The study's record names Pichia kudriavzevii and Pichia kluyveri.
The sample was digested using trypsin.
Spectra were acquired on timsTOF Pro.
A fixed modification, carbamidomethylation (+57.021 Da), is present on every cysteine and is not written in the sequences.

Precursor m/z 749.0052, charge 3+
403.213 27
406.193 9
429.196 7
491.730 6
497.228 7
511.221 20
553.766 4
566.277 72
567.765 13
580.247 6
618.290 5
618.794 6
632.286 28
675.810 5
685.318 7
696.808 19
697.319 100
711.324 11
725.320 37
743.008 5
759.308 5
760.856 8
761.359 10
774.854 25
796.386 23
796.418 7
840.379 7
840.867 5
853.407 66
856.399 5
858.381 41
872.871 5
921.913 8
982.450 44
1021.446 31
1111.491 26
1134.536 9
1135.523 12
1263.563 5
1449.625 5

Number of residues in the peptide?
20 residues long.

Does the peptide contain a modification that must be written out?
No reportable modification.

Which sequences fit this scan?
* GDGAHSSFVYLEEGVMYPMR (confident)

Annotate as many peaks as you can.
y3 403.213, internal-LEEG 429.196, y8++ 491.730, b10++ 511.221, y4 566.277, b11++ 567.765, b12++ 632.286, y11-H2O++ 685.318, b13++ 696.808, y5 697.319, b14++ 725.320, precursor-H2O+++ 743.008, b8 759.308, b15++ 774.854, y6 796.386, b16++ 840.379, y7 853.407, b9 858.381, b17++ 921.913, y8 982.450, b10 1021.446, y9 1111.491, b12 1263.563, b14 1449.625

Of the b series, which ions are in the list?
b8, b9, b10, b11, b12, b13, b14, b15, b16 and b17.

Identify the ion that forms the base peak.
The ion observed at m/z 697.319 is y5. It represents the last 5 residues (MYPMR), charge 1+.